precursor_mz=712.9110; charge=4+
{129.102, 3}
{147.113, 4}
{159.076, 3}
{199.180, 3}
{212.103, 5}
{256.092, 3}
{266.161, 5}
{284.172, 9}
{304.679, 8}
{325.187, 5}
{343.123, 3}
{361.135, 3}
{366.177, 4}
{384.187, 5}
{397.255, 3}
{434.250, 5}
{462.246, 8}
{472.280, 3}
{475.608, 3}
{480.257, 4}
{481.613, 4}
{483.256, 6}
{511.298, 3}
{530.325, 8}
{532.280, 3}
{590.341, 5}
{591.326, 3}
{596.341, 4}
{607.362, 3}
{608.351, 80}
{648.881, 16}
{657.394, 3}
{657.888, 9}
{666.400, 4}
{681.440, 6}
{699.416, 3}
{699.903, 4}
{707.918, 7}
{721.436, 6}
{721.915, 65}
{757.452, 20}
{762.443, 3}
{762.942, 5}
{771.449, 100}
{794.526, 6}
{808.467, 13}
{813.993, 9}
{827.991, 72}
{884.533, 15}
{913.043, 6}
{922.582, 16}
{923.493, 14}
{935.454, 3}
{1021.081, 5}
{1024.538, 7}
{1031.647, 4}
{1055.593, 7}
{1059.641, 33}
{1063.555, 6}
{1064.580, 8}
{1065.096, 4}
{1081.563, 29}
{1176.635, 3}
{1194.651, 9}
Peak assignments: 147.113 is y1 | 284.172 is y2 | 397.255 is y3 | 511.298 is y4 | 608.351 is y5 | 304.679 is y5++ | 721.436 is y6 | 808.467 is y7 | 923.493 is y8 | 462.246 is y8++ | 1024.538 is y9 | 1081.563 is y10 | 1194.651 is y11 | 681.440 is b6 | 794.526 is b7 | 922.582 is b8 | 1059.641 is b9 | 530.325 is b9++ | 607.362 is b11++ | 657.888 is b12++ | 721.915 is b13++ | 481.613 is b13+++ | 771.449 is b14++ | 827.991 is b15++ | 884.533 is b16++ | 913.043 is b17++ | 1021.081 is b19++ | 129.102 is y1-H2O | 266.161 is y2-H2O | 591.326 is y5-NH3 | 1063.555 is y10-H2O | 532.280 is y10-H2O++ | 648.881 is b12-H2O++ | 762.443 is b14-H2O++ | 762.942 is b14-NH3++ | 1055.593 is b20-H2O++ | 1031.647 is a9 | 159.076 is GT internal | 212.103 is PN internal | 325.187 is IPN internal | 361.135 is GTDS internal | 384.187 is PGTQ internal | 483.256 is PGTQV internal | 596.341 is PGTQVL internal
Call: [Carbamidomethyl]-LLRGLAIQHPGTQVLIGTDSIPNLHK, probability 50%
Precursor neutral mass: 2847.615 Da

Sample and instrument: The sample was digested using trypsin. Setup: Orbitrap Exploris 480, HCD.